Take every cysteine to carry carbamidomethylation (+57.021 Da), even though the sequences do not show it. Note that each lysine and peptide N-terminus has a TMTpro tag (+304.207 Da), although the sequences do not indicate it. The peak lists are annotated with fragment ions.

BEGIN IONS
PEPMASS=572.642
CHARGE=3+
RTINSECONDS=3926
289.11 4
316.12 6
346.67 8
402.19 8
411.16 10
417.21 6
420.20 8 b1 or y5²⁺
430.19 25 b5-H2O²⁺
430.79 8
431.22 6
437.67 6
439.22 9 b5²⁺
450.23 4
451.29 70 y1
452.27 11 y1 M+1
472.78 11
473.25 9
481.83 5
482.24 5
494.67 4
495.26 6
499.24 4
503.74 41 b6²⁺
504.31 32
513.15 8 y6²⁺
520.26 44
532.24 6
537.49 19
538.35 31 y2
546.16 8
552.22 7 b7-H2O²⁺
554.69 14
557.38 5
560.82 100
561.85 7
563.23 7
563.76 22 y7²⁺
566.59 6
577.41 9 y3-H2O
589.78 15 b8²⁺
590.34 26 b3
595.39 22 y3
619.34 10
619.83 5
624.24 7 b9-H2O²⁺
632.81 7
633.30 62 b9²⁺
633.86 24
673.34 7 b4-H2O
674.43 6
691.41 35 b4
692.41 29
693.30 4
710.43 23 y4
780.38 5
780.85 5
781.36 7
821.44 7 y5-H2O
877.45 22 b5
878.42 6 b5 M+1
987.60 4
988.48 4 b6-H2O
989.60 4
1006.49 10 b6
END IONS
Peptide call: DGLTWEDGSK (high)
Modifications: only the fixed ones
Matched intensity: 51%
Backbone bonds with an ion: 7 of 9
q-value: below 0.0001
From protein: Oligopeptide ABC transporter, periplasmic oligopeptide-binding protein OppA (KY5_5630, A0A291QGG7)
Neutral mass: 1714.904 Da
Order taken from the database: D1-L3

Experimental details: Organism of origin: Streptomyces formicae. Digestion was done with trypsin. Fragmentation was carried out by CID, with Orbitrap Eclipse as the instrument. Fragment tolerance: 0.5 m/z.